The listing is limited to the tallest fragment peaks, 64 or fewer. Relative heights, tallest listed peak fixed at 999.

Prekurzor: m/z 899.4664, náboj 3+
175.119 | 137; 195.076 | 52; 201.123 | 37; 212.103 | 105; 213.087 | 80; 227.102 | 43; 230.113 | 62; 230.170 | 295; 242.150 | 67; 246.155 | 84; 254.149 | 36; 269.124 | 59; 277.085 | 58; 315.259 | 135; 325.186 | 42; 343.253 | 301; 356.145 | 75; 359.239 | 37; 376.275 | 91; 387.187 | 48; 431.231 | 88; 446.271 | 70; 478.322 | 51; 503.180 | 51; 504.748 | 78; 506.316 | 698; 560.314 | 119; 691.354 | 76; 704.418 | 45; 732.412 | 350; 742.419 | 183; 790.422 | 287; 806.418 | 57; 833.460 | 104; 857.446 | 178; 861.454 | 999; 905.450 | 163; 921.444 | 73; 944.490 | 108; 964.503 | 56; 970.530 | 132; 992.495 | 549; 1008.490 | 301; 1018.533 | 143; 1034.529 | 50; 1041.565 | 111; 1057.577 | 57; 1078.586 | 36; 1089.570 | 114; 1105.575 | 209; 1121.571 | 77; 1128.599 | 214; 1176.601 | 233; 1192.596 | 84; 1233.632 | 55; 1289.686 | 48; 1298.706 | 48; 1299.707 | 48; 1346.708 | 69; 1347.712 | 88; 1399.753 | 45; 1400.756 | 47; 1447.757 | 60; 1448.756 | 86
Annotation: 175.119: y(1) +R; 246.155: y(2) +A; 359.239: y(3) +I; 446.271: y(4) +S; 560.314: y(5) +N; 691.354: y(6) +M; 790.422: y(7) +V; 905.450: y(8) +D; 1018.533: y(9) +I; 1089.570: y(10) +A; 1176.601: y(11) +S; 1289.686: y(12) +I; 1346.708: y(13) +G; 1447.757: y(14) +T; 343.253: b(1) +(tmt)-I; 506.316: b(2) +Y; 732.412: b(4) +PE; 861.454: b(5) +E; 1008.490: b(6) +M(ox); 1121.571: b(7) +I; 944.490: b(6)-CH4SO; 1057.577: b(7)-CH4SO; 315.259: a(1); 478.322: a(2); 704.418: a(4); 833.460: a(5); 201.123: IS internal; 212.103: QT-H2O internal; 227.102: PE internal; 230.113: QT internal; 242.150: IQ internal; 277.085: EM(ox) internal; 356.145: PEE internal; 387.187: SAID internal; 503.180: PEEM(ox) internal; 230.170: cleaved tag; 1347.712: y(13) M+1; 1448.756: y(14) M+1
First choice: (tmt)-IYPEEM(ox)IQTGISAIDVMNSIAR (99%)
PTMs: a TMT 6/10/11-plex tag on the N-terminus and oxidation on M6
Theoretical neutral mass: 2695.3764 Da
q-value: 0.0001
Source protein: V-type proton ATPase subunit B (Vha55, P31409)
Residues: 143-164
Taxon: Drosophila melanogaster
Measured neutral mass: 2695.377 Da
Order taken from the database: P3-E4

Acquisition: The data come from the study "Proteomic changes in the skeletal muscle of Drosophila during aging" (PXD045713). The material is from Drosophila melanogaster. Recorded for this sample: run type: fraction series; strain: w1118; material: thorax (skeletal muscle), male; mixed conditions: age 1 week and 8 weeks; fraction: 6. Cleavage enzyme: trypsin. The fragmentation method was HCD, and the measurements were made on Orbitrap Fusion.